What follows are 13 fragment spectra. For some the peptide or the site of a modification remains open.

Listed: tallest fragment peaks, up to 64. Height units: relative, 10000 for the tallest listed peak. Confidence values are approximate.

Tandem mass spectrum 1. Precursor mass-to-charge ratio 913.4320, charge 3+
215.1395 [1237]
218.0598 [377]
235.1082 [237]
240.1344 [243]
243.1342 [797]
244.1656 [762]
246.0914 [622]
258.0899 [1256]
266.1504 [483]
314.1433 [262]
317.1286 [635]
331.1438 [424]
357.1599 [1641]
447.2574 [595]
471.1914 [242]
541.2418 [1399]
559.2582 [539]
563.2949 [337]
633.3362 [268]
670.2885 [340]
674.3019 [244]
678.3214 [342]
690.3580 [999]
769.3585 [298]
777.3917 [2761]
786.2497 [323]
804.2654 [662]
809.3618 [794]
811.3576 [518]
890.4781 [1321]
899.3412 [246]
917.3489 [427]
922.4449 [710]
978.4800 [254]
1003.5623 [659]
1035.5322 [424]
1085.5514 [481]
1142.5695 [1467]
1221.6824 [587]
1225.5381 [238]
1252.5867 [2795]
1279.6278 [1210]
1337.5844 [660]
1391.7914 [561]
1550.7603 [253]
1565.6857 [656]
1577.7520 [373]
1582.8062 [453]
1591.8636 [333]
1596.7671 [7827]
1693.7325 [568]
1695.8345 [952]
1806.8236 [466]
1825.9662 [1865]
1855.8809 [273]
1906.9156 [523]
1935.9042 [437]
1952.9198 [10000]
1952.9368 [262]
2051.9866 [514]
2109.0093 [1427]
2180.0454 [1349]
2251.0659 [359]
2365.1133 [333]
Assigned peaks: 215.1395: a2 | 243.1342: b2 | 246.0914: int(MN) | 258.0899: int(PC[Carbamidomethyl]) | 314.1433: int(NAAG) | 317.1286: int(MNA) | 357.1599: int(VPC[Carbamidomethyl]) | 471.1914: b4-NH3 | 541.2418: b5-H2O | 559.2582: b5 | 670.2885: b7-NH3 | 674.3019: int(PC[Carbamidomethyl]VPGY) | 769.3585: b8-NH3 | 1085.5514: y9 | 1142.5695: y10 | 1279.6278: y11 | 1596.7671: y14 | 1695.8345: y15 | 1855.8809: y16 | 1935.9042: y17-NH3 | 1952.9198: y17 | 2051.9866: y18 | 2109.0093: y19 | 2180.0454: y20 | 2251.0659: y21 | 2365.1133: y22
Likeliest peptide: EIMNAAGVPC[Carbamidomethyl]VPGYHGPEQS[Formyl]VEQLK [80%]

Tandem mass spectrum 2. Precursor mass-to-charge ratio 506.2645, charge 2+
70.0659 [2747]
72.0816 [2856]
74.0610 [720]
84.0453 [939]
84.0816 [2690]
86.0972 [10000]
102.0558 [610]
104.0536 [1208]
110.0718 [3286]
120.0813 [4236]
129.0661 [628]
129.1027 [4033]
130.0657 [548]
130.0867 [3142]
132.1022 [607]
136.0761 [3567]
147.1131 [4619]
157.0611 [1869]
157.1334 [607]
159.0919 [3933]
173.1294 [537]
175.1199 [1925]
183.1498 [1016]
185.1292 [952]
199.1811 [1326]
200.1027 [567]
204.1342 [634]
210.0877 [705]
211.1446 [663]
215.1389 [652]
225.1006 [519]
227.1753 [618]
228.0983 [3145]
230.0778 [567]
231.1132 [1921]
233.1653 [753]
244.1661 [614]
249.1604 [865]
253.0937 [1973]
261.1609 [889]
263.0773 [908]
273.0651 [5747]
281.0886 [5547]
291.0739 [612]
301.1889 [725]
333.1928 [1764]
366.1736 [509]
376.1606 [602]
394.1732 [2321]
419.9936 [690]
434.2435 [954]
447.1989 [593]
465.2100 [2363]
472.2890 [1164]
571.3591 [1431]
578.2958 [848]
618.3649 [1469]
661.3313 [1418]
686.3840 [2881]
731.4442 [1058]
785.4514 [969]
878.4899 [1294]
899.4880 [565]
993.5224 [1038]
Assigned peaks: 74.0610: immonium T | 84.0816: immonium K-NH3 | 86.0972: immonium L/I | 110.0718: immonium H | 129.1027: y1-H2O | 130.0867: y1-NH3 | 147.1131: y1 | 157.1334: int(LA-CO) | 159.0919: immonium W | 185.1292: int(LA) | 215.1389: int(LT) | 253.0937: a2 | 263.0773: b2-H2O | 281.0886: b2 | 333.1928: y2 | 366.1736: a3 | 376.1606: b3-H2O | 394.1732: b3 | 434.2435: y3 | 447.1989: b4-H2O | 465.2100: b4 | 578.2958: b5 | 618.3649: y5 | 661.3313: b6-H2O | 731.4442: y6
Likeliest peptide: [Formyl]-DHLALTWK [75%]

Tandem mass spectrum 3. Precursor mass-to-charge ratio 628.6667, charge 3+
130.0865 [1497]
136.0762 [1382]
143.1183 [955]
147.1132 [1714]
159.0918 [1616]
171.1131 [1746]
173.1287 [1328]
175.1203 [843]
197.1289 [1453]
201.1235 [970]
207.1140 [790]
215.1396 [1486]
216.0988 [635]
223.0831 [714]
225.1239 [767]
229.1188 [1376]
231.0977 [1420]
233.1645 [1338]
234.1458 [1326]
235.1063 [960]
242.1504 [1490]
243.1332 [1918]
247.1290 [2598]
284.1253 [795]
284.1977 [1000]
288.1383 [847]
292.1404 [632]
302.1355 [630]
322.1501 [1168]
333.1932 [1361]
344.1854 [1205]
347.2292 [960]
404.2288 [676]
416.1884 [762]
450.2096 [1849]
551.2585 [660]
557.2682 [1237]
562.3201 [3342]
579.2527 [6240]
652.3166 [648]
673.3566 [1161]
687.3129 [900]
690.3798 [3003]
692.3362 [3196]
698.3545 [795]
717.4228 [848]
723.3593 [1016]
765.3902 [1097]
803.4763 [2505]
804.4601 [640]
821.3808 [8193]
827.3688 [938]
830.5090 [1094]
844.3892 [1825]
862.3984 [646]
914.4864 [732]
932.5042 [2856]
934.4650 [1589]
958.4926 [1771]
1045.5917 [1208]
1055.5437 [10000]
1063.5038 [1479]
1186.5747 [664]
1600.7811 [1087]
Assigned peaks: 130.0865: y1-NH3 | 143.1183: a2 | 147.1132: y1 | 159.0918: immonium W | 171.1131: b2 | 242.1504: int(GLA) | 284.1253: int(ATE-H2O) | 284.1977: b3 | 302.1355: int(ATE) | 333.1932: y2 | 344.1854: int(TEL) | 404.2288: y3 | 723.3593: int(PH[Carbamidomethyl]FNVA) | 765.3902: y12++ | 958.4926: y7 | 1055.5437: y8 | 1186.5747: y9
Likeliest peptide: LGLATELMPH[Carbamidomethyl]FNVAWK [70%]

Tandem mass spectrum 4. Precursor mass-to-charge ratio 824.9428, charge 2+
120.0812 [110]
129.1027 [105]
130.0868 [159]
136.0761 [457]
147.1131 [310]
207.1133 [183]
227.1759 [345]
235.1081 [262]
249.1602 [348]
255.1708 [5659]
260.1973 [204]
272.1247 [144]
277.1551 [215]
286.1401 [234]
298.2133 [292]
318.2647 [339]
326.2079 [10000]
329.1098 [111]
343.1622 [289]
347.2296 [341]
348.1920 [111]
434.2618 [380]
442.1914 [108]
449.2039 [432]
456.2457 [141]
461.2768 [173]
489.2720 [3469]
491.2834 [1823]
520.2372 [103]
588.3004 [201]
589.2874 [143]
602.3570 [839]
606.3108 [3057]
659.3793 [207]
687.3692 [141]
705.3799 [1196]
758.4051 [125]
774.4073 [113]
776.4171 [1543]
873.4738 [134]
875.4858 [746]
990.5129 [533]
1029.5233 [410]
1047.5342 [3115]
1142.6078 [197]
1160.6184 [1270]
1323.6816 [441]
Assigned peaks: 120.0812: immonium F | 129.1027: y1-H2O | 130.0868: y1-NH3 | 147.1131: y1 | 348.1920: a3 | 461.2768: a4 | 489.2720: b4 | 602.3570: b5 | 659.3793: b6 | 990.5129: y8 | 1029.5233: y9-H2O | 1047.5342: y9 | 1142.6078: y10-H2O | 1160.6184: y10
Likeliest peptide: VEFLLGQINITC[Carbamidomethyl]NK [40%]

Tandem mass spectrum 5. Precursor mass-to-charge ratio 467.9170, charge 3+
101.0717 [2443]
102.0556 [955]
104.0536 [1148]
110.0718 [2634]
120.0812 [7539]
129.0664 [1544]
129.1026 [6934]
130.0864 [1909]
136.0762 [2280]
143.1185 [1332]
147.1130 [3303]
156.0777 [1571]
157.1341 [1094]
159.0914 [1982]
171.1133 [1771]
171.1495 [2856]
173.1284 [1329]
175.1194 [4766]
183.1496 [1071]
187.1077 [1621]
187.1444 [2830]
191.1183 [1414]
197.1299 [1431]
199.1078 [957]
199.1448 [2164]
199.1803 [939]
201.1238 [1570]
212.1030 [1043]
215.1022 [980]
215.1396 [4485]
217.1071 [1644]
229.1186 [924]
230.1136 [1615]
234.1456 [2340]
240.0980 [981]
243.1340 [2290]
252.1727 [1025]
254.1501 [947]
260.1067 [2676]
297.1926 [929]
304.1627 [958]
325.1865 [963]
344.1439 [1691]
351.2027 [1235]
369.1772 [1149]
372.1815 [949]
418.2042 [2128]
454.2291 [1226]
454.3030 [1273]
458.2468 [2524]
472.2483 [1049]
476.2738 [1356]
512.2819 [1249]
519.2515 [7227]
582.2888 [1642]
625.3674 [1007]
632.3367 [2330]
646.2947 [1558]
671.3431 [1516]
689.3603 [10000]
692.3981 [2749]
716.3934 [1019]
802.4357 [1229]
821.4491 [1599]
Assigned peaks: 101.0717: a2 | 102.0556: immonium E | 129.0664: b2 | 175.1194: y1 | 212.1030: b3-H2O | 230.1136: b3 | 325.1865: b4-H2O | 418.2042: y3 | 454.2291: b5-H2O | 519.2515: y4 | 582.2888: b6-H2O | 632.3367: y5 | 671.3431: y6-H2O | 689.3603: y6 | 802.4357: y7
Likeliest peptide: GATLEQLGLTQDR [99%]

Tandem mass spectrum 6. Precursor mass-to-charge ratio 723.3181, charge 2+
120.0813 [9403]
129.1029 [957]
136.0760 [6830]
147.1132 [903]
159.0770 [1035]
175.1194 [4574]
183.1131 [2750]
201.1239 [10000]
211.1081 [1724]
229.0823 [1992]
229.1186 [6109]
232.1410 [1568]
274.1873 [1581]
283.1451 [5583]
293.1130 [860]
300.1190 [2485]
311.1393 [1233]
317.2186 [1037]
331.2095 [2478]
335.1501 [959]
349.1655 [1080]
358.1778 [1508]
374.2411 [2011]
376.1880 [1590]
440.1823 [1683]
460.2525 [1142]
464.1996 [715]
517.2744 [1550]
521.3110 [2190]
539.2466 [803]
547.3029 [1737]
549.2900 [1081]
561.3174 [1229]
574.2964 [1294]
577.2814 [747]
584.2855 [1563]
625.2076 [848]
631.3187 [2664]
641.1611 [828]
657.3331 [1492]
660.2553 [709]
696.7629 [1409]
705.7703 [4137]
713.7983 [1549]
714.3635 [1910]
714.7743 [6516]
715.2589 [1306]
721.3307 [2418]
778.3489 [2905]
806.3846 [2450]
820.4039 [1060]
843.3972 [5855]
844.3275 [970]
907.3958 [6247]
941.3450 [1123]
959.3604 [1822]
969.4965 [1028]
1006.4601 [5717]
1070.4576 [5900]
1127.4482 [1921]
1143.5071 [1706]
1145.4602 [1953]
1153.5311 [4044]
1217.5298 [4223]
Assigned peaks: 120.0813: immonium F | 136.0760: immonium Y | 175.1194: y1 | 201.1239: a2 | 211.1081: b2-H2O | 229.1186: b2 | 274.1873: y2 | 283.1451: int(FY-CO) | 293.1130: int(YE) | 311.1393: int(FY) | 358.1778: b3-H2O | 376.1880: b3 | 440.1823: int(FYE) | 460.2525: y3 | 517.2744: y4 | 539.2466: b4 | 631.3187: y5 | 778.3489: y6 | 843.3972: y7-CH4SO | 907.3958: y7 | 1006.4601: y8-CH4SO | 1070.4576: y8 | 1153.5311: y9-CH4SO | 1217.5298: y9
Likeliest peptide: EVFYEM[Oxidation]NGE[Carbamidomethyl]VR [65%]; alternatively EVFYE[Carbamidomethyl]M[Oxidation]NGEVR [10%]
Same sequence; the site is what is uncertain.

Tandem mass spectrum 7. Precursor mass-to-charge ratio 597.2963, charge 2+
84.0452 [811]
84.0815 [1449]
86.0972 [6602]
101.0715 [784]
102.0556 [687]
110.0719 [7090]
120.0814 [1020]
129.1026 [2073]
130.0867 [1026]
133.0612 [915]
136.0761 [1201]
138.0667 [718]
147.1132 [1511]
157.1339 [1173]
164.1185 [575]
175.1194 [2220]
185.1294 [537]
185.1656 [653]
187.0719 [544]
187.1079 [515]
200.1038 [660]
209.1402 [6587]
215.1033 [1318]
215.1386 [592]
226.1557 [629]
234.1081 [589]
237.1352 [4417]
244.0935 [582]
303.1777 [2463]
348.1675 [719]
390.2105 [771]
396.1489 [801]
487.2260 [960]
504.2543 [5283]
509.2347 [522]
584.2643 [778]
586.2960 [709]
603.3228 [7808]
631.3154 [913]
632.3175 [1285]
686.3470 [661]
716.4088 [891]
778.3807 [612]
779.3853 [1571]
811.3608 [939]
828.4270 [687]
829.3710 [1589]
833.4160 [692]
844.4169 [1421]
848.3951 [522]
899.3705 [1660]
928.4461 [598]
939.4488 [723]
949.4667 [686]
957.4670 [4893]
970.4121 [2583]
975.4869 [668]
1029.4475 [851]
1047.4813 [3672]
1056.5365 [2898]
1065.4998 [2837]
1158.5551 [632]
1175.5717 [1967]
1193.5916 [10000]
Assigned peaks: 84.0452: immonium Q-NH3 | 84.0815: immonium K-NH3 | 101.0715: immonium Q | 110.0719: immonium H | 120.0814: immonium F | 129.1026: y1-H2O | 130.0867: y1-NH3 | 147.1132: y1 | 209.1402: a2 | 237.1352: b2 | 487.2260: b4 | 939.4488: y8-H2O | 957.4670: y8 | 1047.4813: b9 | 1056.5365: y9 | 1193.5916: precursor
Likeliest peptide: HVEVQVFADK plus a sodium ion in place of a proton (+21.982 Da), site not determined [40%]

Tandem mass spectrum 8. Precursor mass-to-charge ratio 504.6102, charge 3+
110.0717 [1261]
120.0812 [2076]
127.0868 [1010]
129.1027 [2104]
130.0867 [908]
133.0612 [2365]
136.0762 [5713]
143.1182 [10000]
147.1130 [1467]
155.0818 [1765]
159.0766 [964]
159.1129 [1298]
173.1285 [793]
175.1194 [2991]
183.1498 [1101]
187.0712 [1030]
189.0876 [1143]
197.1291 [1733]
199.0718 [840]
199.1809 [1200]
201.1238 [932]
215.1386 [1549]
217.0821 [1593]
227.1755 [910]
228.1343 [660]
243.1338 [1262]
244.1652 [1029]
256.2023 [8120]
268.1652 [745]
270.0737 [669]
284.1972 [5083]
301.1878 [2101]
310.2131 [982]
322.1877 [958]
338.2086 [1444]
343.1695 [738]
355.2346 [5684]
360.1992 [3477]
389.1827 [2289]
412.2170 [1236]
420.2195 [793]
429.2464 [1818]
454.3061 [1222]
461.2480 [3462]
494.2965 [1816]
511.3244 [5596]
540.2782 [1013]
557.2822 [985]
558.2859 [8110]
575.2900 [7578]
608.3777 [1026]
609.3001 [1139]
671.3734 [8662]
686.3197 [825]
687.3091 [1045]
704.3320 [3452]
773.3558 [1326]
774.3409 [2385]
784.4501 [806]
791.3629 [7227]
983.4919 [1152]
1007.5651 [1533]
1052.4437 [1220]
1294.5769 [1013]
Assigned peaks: 127.0868: int(GP-CO) | 143.1182: a1 | 155.0818: int(GP) | 159.0766: int(TG) | 173.1285: int(LS-CO) | 175.1194: y1 | 189.0876: int(SE-CO) | 199.0718: int(SE-H2O) | 201.1238: int(LS) | 217.0821: int(SE) | 228.1343: int(AVG) | 256.2023: a2 | 268.1652: int(GPL) | 284.1972: b2 | 343.1695: y3-NH3 | 355.2346: b3 | 360.1992: y3 | 454.3061: b4 | 461.2480: y4 | 511.3244: b5 | 557.2822: y5-H2O | 575.2900: y5 | 608.3777: b6 | 686.3197: y6-H2O | 687.3091: y6-NH3 | 704.3320: y6 | 773.3558: y7-H2O | 774.3409: y7-NH3 | 791.3629: y7 | 983.4919: y9-H2O
Likeliest peptide: [Carbamidomethyl]-LLAVGPLSENTGQR [75%]

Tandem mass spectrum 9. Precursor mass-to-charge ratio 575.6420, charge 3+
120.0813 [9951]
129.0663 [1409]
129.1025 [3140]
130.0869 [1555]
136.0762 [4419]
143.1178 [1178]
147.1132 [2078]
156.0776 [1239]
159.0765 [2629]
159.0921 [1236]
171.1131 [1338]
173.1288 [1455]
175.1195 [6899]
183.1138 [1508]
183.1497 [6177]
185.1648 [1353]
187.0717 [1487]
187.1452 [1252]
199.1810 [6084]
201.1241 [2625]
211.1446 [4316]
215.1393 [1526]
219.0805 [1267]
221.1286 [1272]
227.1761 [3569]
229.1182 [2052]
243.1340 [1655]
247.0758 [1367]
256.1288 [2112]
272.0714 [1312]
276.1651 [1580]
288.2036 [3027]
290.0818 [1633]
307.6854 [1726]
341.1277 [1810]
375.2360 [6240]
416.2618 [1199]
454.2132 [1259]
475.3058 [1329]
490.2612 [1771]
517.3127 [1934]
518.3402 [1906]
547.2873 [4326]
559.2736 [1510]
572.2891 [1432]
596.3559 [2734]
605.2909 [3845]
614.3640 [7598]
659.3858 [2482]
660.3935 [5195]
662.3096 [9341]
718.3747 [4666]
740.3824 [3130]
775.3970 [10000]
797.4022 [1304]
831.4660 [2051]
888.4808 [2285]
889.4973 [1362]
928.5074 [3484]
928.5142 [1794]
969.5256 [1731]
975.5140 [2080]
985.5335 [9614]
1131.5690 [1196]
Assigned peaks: 175.1195: y1 | 199.1810: a2 | 227.1761: b2 | 256.1288: int(SPA) | 276.1651: y2 | 375.2360: y3 | 547.2873: y4 | 572.2891: b5 | 662.3096: y5 | 740.3824: b7 | 775.3970: y6 | 888.4808: y7 | 985.5335: y8
Likeliest peptide: ILEESPAPLLDD[Carbamidomethyl]VTR [55%]; alternatively ILEESPAPLLD[Carbamidomethyl]DVTR [15%]
Same sequence; the site is what is uncertain.

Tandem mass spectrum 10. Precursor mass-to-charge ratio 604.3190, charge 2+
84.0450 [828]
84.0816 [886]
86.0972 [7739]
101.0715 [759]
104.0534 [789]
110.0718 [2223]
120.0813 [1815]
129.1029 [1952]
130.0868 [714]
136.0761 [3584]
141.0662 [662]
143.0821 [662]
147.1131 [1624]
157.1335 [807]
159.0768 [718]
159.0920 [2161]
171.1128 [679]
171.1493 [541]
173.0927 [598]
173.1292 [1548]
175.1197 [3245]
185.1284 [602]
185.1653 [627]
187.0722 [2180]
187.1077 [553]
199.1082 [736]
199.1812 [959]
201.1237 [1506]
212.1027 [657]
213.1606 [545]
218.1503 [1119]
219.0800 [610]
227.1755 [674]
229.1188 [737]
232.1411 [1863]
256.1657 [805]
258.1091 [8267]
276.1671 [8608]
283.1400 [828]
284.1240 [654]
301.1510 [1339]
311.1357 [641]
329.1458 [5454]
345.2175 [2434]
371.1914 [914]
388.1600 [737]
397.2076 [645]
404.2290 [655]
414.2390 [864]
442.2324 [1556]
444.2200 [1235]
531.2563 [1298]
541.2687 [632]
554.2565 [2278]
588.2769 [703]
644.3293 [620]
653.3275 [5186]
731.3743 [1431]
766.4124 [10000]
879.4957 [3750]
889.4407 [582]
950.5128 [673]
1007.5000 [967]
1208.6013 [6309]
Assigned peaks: 86.0972: immonium L/I | 136.0761: immonium Y | 143.0821: int(AA) | 157.1335: int(AI-CO) | 159.0768: a2 | 175.1197: y1 | 185.1284: int(AI) | 185.1653: int(IV-CO) | 187.0722: b2 | 199.1812: int(II-CO) | 213.1606: int(IV) | 227.1755: int(II) | 256.1657: int(AAI) | 258.1091: b3 | 276.1671: y2 | 301.1510: a4 | 311.1357: b4-H2O | 329.1458: b4 | 371.1914: int(DAAI) | 414.2390: a5 | 442.2324: b5 | 554.2565: y4 | 653.3275: y5 | 766.4124: y6 | 879.4957: y7
Likeliest peptide: ADAAIIVYDTR [99%]

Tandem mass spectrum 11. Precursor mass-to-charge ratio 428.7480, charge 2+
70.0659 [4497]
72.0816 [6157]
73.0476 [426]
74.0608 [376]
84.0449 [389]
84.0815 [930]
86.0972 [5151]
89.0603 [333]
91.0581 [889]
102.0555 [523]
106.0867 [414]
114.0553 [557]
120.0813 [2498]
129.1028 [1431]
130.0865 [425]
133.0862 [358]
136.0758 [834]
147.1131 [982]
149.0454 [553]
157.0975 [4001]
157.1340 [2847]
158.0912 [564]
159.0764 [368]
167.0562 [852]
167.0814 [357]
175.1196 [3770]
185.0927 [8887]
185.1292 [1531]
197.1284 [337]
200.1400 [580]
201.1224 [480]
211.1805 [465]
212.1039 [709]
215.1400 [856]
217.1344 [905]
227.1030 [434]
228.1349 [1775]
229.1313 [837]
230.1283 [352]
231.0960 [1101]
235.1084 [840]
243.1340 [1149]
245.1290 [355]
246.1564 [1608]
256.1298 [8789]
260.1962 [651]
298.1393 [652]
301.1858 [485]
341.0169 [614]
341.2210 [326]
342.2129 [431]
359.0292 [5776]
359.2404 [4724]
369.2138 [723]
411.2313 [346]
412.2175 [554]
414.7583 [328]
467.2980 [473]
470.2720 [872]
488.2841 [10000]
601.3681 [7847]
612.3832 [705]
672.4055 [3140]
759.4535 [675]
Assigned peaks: 72.0816: immonium V | 84.0449: immonium E-H2O | 86.0972: immonium L/I | 102.0555: immonium E | 157.0975: a2 | 157.1340: int(AL-CO) | 158.0912: y1-NH3 | 167.0814: b2-H2O | 175.1196: y1 | 185.0927: b2 | 185.1292: int(AL) | 215.1400: int(LE-CO) | 228.1349: a3 | 229.1313: y2-NH3 | 243.1340: int(LE) | 246.1564: y2 | 256.1298: b3 | 301.1858: y5++ | 341.2210: a4 | 342.2129: y3-NH3 | 359.2404: y3 | 369.2138: b4 | 470.2720: y4-H2O | 488.2841: y4 | 601.3681: y5 | 672.4055: y6
Likeliest peptide: [Formyl]-GVALELAR [85%]

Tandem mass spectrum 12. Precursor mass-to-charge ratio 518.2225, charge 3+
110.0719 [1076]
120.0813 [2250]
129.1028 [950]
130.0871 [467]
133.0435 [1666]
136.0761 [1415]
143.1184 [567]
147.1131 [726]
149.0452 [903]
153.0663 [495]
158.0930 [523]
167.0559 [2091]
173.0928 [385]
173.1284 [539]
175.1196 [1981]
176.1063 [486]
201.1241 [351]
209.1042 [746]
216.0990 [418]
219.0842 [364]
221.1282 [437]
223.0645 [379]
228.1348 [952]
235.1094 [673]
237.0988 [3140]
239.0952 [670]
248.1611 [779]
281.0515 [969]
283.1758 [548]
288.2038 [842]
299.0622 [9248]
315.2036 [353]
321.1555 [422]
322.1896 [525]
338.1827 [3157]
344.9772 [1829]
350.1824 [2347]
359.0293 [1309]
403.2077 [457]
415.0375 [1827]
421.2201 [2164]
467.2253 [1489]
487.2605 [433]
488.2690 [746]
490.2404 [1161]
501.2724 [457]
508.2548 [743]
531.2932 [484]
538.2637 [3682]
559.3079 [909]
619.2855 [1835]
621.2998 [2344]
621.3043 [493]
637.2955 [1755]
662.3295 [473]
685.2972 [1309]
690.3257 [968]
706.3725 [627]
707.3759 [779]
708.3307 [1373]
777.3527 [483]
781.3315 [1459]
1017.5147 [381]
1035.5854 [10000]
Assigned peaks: 110.0719: immonium H | 133.0435: immonium C(cam) | 136.0761: immonium Y | 158.0930: y1-NH3 | 175.1196: y1 | 209.1042: a2 | 237.0988: b2 | 321.1555: y2-NH3 | 322.1896: a3 | 338.1827: y2 | 350.1824: b3 | 403.2077: b4-H2O | 421.2201: b4 | 467.2253: y3 | 490.2404: b5-H2O | 508.2548: b5 | 538.2637: y4 | 619.2855: b6-H2O | 621.2998: y5-CH4SO | 637.2955: b6 | 685.2972: y5 | 690.3257: b7-H2O | 708.3307: b7 | 781.3315: y6-CH4SO
Likeliest peptide: [Formyl]-AHIASEAC[Carbamidomethyl]M[Oxidation]AEYR [90%]

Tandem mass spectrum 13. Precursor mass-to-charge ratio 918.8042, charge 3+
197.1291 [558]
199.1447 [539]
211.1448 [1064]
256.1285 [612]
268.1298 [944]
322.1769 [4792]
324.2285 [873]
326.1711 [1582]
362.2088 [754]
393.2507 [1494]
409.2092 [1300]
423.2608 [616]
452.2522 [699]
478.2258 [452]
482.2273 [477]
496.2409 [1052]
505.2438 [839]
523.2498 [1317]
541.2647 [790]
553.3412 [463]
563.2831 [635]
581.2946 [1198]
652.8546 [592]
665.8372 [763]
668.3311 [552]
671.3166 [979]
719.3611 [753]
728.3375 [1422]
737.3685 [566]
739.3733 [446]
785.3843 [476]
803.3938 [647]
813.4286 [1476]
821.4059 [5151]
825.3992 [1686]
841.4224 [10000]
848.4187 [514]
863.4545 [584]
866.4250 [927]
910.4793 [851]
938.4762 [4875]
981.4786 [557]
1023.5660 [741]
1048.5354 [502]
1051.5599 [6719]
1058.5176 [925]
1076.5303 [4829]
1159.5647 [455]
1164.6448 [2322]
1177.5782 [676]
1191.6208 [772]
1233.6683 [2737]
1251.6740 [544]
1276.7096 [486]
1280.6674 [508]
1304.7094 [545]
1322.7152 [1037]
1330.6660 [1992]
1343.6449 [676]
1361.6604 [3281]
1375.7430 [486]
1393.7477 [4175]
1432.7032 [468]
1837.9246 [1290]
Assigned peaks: 197.1291: int(PV) | 211.1448: int(LP) | 256.1285: int(APS) | 324.2285: int(LPI) | 326.1711: int(PVE) | 409.2092: y3 | 452.2522: int(PGTPV) | 478.2258: y4-H2O | 496.2409: y4 | 541.2647: int(PSTPGT) | 581.2946: int(PGTPVE) | 652.8546: b13-H2O++ | 671.3166: b6 | 728.3375: b7 | 803.3938: y7-H2O | 813.4286: a8 | 821.4059: y7 | 841.4224: b8 | 910.4793: a9 | 938.4762: b9 | 1023.5660: a10 | 1051.5599: b10 | 1058.5176: y10-H2O | 1076.5303: y10 | 1159.5647: y11-H2O | 1164.6448: b11 | 1177.5782: y11 | 1233.6683: b12-H2O | 1251.6740: b12 | 1304.7094: b13-H2O | 1322.7152: b13 | 1343.6449: y13-H2O | 1361.6604: y13 | 1375.7430: b14-H2O | 1393.7477: b14 | 1432.7032: y14
Likeliest peptide: LGHSEFGLPILSAAPSTPGTPVESS[Formyl]FK [75%]

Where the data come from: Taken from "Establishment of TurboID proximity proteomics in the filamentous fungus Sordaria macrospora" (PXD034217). Sampled organism(s): Sordaria macrospora. Mycelium ground in liquid nitrogen, lysed, SDS-denatured; biotinylated proteins enriched on Strep-Tactin Sepharose, short SDS-PAGE, in-gel trypsin digest, C18 StageTips; nanoLC C18 50 cm, Q Exactive HF, HCD, label-free quantification (MaxQuant). Digestion of the proteins employed trypsin. Source instrument: Q Exactive HF. Fragments with a clear isotope pattern were recalculated as singly charged ions.